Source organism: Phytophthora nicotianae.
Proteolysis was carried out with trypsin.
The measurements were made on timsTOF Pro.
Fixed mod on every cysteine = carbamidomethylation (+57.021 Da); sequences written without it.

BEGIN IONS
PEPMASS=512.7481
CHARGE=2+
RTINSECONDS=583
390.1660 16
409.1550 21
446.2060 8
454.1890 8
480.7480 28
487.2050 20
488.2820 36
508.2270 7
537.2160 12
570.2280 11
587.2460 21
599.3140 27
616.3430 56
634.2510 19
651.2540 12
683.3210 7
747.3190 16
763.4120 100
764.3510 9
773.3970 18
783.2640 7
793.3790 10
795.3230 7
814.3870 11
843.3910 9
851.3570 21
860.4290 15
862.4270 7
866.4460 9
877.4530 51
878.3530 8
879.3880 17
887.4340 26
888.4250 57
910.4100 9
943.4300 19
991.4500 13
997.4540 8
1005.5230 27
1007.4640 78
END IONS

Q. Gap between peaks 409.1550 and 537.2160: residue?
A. Delta = 128.0610; match: glutamine (Q) (residue mass 128.0586).

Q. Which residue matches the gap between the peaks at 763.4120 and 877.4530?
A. They sit 114.0410 apart, and that matches asparagine (N) (residue mass 114.0429).

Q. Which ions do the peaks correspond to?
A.
- 488.28: y4
- 616.34: y5 +Q
- 763.41: y6 +F
- 877.45: y7 +N
- 409.16: b3 +M(ox)NF
- 537.22: b4 +Q
- 651.25: b5 +N
- 764.35: b6 +I
- 599.31: y5-17
- 860.43: y7-17
- 747.32: b6-17
- 814.39: b7-64
- 480.75: precursor-64^2+

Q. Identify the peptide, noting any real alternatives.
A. M(ox)NFQNINK
Conf.: 99%
Alternatives: none